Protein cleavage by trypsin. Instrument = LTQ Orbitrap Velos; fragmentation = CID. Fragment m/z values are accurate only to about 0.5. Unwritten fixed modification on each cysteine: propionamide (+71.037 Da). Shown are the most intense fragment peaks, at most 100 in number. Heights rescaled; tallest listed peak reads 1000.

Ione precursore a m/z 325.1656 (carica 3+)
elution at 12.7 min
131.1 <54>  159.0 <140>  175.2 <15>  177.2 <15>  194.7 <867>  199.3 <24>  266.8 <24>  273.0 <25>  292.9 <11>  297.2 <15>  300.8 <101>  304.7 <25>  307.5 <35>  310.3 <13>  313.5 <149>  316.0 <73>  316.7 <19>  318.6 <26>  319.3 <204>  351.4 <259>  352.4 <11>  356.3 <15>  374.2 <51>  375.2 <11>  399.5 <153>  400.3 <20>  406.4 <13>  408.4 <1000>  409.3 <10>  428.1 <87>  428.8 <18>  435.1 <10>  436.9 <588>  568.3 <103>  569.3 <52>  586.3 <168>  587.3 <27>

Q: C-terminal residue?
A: The residue is arginine (R).

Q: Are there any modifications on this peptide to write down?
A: No, nothing to report.

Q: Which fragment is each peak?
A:
mz,ion
194.7,y3²⁺ +GRR
300.8,y5²⁺ +PD
351.4,y6²⁺ +T
408.4,y7²⁺ +N
436.9,y8²⁺ +G
159.0,b2 +TG
374.2,b4 +NT
586.3,b6 +PD
568.3,b6-H2O
131.1,a2
428.1,y8-H2O²⁺ or y8-NH3²⁺
319.3,parent-H2O³⁺
375.2,b4+i
569.3,b6-H2O+i
587.3,b6+i

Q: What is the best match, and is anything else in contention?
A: {"TGNTPDGRR": 0.99}

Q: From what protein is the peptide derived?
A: Formate acetyltransferase (plfB, Q189V5), residues 604 to 612.

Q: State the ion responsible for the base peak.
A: At m/z 408.4: y7²⁺, corresponding to the last 7 residues (NTPDGRR), charge 2+.

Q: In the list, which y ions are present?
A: y3, y5, y6, y7 and y8.

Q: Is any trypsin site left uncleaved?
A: 1 skipped, after R8.